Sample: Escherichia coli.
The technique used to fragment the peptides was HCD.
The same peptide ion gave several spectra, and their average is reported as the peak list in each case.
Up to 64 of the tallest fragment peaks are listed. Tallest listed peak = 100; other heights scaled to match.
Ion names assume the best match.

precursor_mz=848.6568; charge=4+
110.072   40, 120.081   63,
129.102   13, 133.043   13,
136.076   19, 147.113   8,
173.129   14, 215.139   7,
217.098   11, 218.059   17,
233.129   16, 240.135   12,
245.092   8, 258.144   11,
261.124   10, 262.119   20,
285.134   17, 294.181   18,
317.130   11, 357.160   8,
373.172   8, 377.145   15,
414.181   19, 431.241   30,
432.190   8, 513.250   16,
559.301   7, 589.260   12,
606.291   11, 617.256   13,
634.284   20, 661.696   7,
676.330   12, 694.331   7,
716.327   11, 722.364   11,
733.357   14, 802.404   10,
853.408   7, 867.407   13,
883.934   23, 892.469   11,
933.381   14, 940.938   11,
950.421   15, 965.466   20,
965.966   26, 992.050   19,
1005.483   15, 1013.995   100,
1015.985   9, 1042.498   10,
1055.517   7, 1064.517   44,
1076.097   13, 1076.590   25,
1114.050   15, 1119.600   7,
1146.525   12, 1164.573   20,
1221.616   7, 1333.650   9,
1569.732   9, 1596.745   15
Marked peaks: 1014.00 y16++; 120.08 imm. F; 1064.52 y17++; 110.07 imm. H; 431.24 y3+; 965.97 y15++ isotope; 883.93 y14++; 1164.57 y19++; 965.47 y15++; 136.08 imm. Y; 294.18 y2+; 285.13 internal HF; 218.06 internal GC[Carbamidomethyl]; 233.13 internal PY-CO; 1114.05 y18++; 933.38 b9-H2O+; 133.04 imm. C(cam); 129.10 y1-H2O+; 617.26 b6-H2O+; 240.14 internal SGI-H2O; 676.33 y16+++; 716.33 b7-H2O+; 317.13 internal VGC[Carbamidomethyl]; 892.47 y7+; 258.14 internal SGI; 722.36 y5+; 802.40 y13++; 261.12 internal PY; 1333.65 y11+; 147.11 y1+; 245.09 b2-H2O+; 373.17 internal DSGI; 432.19 internal GC[Carbamidomethyl]LT; 1055.52 y17-H2O++; 215.14 internal LT; 694.33 internal PYYNR; 559.30 y4+
Ranking:
1. FN[Deamidated]DSGIVGC[Carbamidomethyl]LTVTPYYNRPSQEGLYQHFK, probability 0.90
2. FNDSGIVGC[Carbamidomethyl]LTVTPYYN[Deamidated]RPSQEGLYQHFK, probability 0.05
The fragments leave the site open.
Elemental formula: C153H223N39O47S | Monoisotopic mass: 3390.5979 Da | Cleavages seen: 14 of 28 | Source protein: 4-hydroxy-tetrahydrodipicolinate synthase (dapA, P0A6L2) | Position in protein: 92-120 | Residues whose order the peaks leave open: F1-L10, N17-R18, P19-E22, G23-L24